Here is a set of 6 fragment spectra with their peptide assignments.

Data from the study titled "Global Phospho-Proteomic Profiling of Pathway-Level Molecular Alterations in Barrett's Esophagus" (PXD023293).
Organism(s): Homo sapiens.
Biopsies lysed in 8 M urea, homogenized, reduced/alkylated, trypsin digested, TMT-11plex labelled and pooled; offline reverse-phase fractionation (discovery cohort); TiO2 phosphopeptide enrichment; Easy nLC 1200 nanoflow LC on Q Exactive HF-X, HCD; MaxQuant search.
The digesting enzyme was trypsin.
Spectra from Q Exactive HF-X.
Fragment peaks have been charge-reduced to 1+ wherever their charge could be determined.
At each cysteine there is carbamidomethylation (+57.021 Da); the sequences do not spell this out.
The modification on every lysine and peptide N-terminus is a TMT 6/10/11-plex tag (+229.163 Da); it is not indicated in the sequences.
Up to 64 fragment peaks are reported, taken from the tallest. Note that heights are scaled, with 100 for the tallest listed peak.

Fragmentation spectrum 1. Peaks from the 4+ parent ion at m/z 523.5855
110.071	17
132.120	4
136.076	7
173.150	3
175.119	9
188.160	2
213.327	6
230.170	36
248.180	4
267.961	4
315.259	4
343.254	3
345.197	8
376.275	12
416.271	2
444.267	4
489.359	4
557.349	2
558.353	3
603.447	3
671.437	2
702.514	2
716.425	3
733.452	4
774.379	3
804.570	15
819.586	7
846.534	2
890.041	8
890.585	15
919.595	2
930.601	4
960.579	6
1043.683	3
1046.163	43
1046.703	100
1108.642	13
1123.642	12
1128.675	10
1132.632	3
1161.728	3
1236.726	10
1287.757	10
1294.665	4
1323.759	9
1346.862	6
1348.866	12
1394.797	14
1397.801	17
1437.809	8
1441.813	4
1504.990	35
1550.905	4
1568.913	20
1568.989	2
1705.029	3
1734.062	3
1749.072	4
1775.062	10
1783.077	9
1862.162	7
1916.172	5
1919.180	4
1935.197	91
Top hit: LTKELEDAKK (prob. 0.90)
What each peak is: cleaved tag = 230.170; a1 = 315.259; b1 = 343.254; y1 = 376.275; y3 = 804.570; y4 = 919.595; b4 = 930.601; b5 = 1043.683; precursor^2 = 1046.163; y6 = 1161.728; b7 = 1287.757; y9 = 1749.072

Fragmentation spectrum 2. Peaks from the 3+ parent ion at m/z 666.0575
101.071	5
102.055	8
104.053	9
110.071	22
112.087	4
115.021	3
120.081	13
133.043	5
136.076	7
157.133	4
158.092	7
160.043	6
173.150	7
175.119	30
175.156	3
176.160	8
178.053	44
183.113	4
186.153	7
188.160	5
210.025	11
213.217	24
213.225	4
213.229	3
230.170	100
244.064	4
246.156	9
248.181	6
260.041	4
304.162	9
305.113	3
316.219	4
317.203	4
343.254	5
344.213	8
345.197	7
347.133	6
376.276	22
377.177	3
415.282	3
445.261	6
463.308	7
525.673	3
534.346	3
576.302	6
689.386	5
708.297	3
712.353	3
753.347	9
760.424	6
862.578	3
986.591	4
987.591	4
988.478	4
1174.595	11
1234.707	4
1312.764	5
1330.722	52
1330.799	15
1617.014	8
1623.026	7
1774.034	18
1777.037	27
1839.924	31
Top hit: SQMLAM[+15.9949]NIEKK (prob. 0.90)
What each peak is: Q immonium = 101.071; E immonium = 102.055; M immonium = 104.053; cleaved tag = 230.170; b1 = 317.203; y1 = 376.276; b2 = 445.261; b3 = 576.302; b4 = 689.386; b5 = 760.424; y3 = 862.578

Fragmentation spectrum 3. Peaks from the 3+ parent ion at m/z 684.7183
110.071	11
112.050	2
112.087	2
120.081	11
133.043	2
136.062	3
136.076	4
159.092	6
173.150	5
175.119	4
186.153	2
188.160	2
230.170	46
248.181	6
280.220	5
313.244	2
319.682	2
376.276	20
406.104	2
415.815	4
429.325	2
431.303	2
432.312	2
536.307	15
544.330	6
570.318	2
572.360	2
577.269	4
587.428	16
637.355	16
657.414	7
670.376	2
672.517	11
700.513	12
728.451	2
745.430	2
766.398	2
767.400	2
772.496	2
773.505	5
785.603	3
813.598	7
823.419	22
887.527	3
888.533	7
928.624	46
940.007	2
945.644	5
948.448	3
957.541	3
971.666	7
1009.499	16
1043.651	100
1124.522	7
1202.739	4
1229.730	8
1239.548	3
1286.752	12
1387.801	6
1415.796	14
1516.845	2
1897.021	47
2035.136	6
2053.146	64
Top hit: KILDDWGETCK (prob. 0.99)
What each peak is: C(cam) immonium = 133.043; W immonium = 159.092; cleaved tag = 230.170; y1 = 376.276; y2 = 536.307; b1 = 587.428; y3 = 637.355; a2 = 672.517; b2 = 700.513; y4 = 766.398; a3 = 785.603; b3 = 813.598; y5 = 823.419; b4 = 928.624; y6 = 1009.499; b5 = 1043.651; y7 = 1124.522; b6 = 1229.730; y8 = 1239.548; b7 = 1286.752; a8 = 1387.801; b8 = 1415.796; b9 = 1516.845

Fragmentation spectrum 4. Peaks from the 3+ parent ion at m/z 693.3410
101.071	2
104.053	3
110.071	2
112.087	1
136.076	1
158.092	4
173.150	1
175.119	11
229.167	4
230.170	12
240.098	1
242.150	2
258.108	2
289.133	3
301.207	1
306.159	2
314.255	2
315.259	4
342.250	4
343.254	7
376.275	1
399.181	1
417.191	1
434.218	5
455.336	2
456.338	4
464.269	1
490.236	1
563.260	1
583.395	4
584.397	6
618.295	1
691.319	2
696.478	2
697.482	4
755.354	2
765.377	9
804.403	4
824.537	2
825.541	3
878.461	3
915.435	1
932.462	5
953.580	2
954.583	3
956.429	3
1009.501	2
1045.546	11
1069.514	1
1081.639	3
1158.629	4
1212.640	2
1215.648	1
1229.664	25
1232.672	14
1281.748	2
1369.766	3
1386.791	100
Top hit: AYWDIMISNHQNSNR (prob. 0.90)
What each peak is: Q immonium = 101.071; M immonium = 104.053; H immonium = 110.071; R-NH3 immonium = 112.087; Y immonium = 136.076; y1-NH3 = 158.092; y1 = 175.119; cleaved tag = 230.170; b1 = 301.207; b2 = 464.269; y4 = 490.236; y5 = 618.295; y6 = 755.354; b4 = 765.377; b5 = 878.461; y8 = 956.429; b6 = 1009.501; y9 = 1069.514

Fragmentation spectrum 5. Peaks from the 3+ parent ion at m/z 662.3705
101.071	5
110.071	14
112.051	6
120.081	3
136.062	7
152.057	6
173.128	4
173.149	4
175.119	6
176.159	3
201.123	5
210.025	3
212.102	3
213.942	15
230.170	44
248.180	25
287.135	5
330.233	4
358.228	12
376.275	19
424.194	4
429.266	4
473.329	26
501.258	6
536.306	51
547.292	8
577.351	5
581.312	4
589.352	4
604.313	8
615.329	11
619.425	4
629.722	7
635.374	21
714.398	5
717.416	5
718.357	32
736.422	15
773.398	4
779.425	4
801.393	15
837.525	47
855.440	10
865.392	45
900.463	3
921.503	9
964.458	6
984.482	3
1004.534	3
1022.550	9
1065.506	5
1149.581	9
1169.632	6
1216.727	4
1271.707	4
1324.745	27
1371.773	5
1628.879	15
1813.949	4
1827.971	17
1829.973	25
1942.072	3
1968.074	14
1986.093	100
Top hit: QAGEVTFADAHRPK (prob. 0.99)
What each peak is: Q immonium = 101.071; H immonium = 110.071; F immonium = 120.081; cleaved tag = 230.170; a1 = 330.233; b1 = 358.228; y1 = 376.275; b2 = 429.266; y2 = 473.329; b4 = 615.329; b5 = 714.398; y5 = 837.525; y9 = 1271.707

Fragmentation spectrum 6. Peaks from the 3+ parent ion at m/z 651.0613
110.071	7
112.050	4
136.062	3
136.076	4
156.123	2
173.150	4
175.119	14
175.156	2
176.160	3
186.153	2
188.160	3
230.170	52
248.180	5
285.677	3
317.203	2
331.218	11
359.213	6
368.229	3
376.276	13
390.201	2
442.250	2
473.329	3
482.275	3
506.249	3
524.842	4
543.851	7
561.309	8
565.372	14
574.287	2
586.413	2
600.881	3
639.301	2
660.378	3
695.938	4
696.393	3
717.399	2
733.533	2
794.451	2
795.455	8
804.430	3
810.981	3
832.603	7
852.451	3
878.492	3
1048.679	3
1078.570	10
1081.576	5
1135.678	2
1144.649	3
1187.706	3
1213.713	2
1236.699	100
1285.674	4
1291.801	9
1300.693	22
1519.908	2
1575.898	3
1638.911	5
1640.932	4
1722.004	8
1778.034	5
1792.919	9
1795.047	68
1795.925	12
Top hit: TTEVGSVSEVKK (prob. 0.99)
What each peak is: cleaved tag = 230.170; b1 = 331.218; y1 = 376.276; y5^2 = 524.842; b3 = 561.309; y6-H2O^2 = 565.372; b4 = 660.378; y9^2 = 695.938; b5 = 717.399; y2 = 733.533; b6 = 804.430; y11^2 = 810.981; y3 = 832.603; y5 = 1048.679; y8 = 1291.801; y10 = 1519.908; b11 = 1575.898